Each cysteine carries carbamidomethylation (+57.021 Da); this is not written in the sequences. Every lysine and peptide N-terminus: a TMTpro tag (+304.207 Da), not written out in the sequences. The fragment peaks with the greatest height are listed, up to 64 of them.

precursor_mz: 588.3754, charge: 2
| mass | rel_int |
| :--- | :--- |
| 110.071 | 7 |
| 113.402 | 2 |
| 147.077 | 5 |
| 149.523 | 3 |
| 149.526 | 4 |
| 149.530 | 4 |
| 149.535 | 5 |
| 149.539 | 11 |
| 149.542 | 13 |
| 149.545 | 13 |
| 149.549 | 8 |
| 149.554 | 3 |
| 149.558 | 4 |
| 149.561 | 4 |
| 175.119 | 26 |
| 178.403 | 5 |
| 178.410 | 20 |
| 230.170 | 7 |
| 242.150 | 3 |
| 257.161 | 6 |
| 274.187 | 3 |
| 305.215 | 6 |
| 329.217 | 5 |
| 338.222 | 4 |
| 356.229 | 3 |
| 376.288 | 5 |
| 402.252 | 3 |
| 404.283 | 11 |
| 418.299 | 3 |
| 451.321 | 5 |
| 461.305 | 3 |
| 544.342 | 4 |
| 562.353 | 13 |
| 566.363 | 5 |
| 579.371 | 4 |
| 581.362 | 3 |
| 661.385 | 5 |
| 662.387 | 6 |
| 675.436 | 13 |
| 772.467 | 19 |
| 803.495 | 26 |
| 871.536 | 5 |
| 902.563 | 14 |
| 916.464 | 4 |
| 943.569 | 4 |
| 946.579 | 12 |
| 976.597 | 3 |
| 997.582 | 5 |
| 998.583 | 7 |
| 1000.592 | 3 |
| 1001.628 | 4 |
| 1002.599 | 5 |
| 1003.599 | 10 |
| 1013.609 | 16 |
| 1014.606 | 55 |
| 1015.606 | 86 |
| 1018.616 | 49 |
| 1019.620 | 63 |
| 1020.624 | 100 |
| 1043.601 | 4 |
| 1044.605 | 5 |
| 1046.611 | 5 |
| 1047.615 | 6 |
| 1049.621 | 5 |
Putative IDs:
1) VGTLQVVR [very strong]
Mods: only the fixed ones | Elemental formula: C46[13C]7H95N13[15N]2O14 | Mass error: +0.3 ppm | Explained intensity: 21% | Bonds covered: 7 of 7 | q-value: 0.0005 | Stretches of unproven order: none
Explained peaks: 175.12 [y1] | 257.16 [y2-NH3] | 274.19 [y2] | 305.22 [intact tag] | 356.23 [y3-NH3] | 376.29 [a1] | 404.28 [b1] | 461.31 [b2] | 544.34 [b3-H2O] | 562.35 [b3] | 579.37 [prec-H2O++] | 675.44 [b4] | 772.47 [y7] | 803.50 [b5] | 902.56 [b6] | 1001.63 [b7]

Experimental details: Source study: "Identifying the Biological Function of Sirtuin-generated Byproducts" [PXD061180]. The sample was sourced from Homo sapiens. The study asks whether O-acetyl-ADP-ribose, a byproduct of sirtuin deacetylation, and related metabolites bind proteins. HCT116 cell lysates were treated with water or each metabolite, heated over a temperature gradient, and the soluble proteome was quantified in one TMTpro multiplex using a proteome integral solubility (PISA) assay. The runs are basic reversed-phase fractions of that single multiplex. Experimental condition: strain: HCT116; material: cell lysate; extract: soluble fraction after 48-58 °C heat gradient; multiplexed treatments: water control, O-acetyl-ADP-ribose, ADP-ribose, nicotinamide, NAD, AMP (1 mM each). The peptides come from proteins digested with trypsin. The mass spectrometer used was Orbitrap Fusion Lumos, with HCD as the fragmentation method.